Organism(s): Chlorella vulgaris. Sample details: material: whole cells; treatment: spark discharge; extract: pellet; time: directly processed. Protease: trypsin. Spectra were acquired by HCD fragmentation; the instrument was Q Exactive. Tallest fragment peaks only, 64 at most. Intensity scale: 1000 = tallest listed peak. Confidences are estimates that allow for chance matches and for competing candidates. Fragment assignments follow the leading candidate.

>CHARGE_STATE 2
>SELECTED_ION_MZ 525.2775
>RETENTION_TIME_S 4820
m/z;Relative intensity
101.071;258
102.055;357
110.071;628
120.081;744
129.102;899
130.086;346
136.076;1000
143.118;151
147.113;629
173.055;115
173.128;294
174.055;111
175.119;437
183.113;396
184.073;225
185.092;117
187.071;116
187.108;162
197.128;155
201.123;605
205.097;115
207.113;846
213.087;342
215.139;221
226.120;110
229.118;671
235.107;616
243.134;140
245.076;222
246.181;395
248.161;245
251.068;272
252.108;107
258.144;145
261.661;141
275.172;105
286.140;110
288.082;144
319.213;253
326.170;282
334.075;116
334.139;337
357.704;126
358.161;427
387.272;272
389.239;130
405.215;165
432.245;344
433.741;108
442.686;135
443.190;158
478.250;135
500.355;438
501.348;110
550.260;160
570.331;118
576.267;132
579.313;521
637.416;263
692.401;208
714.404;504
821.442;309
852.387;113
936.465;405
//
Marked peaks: y1 +K = 147.113; y2 +V = 246.181; y4 +GE = 432.245; y5 +F = 579.313; y6 +I = 692.401; y7 +E = 821.442; y8 +D = 936.465; b2 +LD = 229.118; b3 +E = 358.161; y1-H2O = 129.102; y1-NH3 = 130.086; a2 = 201.123; int(GEV) = 286.140; int(FGE) = 334.139; E immonium = 102.055; F immonium = 120.081
Shortlist:
1. LDEIFGEVK: 99%
Calculated monoisotopic mass: 1048.5441 Da
Intensity explained: 39%
Backbone bonds with an ion: 7 of 8
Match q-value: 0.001
Source protein: Carboxypeptidase (D9Q98_007423, A0A9D4TM28)